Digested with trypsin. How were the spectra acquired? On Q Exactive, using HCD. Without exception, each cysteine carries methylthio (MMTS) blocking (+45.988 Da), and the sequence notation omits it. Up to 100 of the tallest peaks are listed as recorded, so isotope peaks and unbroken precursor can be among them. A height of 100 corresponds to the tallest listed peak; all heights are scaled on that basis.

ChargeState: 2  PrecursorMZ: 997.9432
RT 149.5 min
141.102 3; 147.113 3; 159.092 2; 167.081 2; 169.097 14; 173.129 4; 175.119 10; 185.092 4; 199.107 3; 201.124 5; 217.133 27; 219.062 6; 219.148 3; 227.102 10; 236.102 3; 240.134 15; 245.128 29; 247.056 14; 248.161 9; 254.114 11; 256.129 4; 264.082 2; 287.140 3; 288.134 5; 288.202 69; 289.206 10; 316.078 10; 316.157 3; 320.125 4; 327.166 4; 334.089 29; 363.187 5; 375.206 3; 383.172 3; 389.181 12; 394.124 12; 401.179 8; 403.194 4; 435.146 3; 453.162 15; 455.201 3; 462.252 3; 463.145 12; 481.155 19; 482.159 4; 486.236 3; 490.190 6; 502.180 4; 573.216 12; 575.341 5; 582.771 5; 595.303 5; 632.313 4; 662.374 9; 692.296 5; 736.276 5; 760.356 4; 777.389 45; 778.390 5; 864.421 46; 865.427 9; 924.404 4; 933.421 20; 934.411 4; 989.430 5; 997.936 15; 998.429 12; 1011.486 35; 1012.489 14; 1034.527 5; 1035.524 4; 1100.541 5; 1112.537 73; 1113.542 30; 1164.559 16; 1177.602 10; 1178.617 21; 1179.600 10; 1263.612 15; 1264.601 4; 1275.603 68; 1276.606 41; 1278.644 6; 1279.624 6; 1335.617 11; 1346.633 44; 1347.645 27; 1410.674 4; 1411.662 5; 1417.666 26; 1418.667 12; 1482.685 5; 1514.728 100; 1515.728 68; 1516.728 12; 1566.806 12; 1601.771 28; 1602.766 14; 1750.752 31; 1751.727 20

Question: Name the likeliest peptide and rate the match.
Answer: FPCSPAAYTFSPNYDLR
Match confidence: secure, 99%
Other possibilities: none found

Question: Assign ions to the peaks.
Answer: int. PA-CO = 141.10, int. SP-H2O = 167.08, int. PA = 169.10, y1+ = 175.12, int. SP = 185.09, a2+ = 217.13, int. PC-CO = 219.06, int. PAA = 240.13, b2+ = 245.13, int. PC = 247.06, int. SPA = 256.13, y2+ = 288.20, y2+ iso1 = 289.21, int. PCS-H2O = 316.08, int. SPAA = 327.17, int. PCS = 334.09, b3+ = 394.12, int. PAAY = 403.19, a4+ = 453.16, b4-H2O+ = 463.15, b4+ = 481.16, b4+ iso1 = 482.16, int. PNYD = 490.19, int. PCSPA = 502.18, int. PCSPAA = 573.22, y6-NH3+ = 760.36, y6+ = 777.39, y6+ iso1 = 778.39, y7+ = 864.42, y7+ iso1 = 865.43, y16++ = 924.40, precursor-NH3++ = 989.43, precursor++ = 997.94, precursor++ iso1 = 998.43, y8+ = 1011.49, y8+ iso1 = 1012.49, y9+ = 1112.54, y9+ iso1 = 1113.54, y10+ = 1275.60, y10+ iso1 = 1276.61, y11+ = 1346.63, y11+ iso1 = 1347.65, y12+ = 1417.67, y12+ iso1 = 1418.67, y13+ = 1514.73, y13+ iso1 = 1515.73, y13+ iso2 = 1516.73, y14+ = 1601.77, y14+ iso1 = 1602.77, y15+ = 1750.75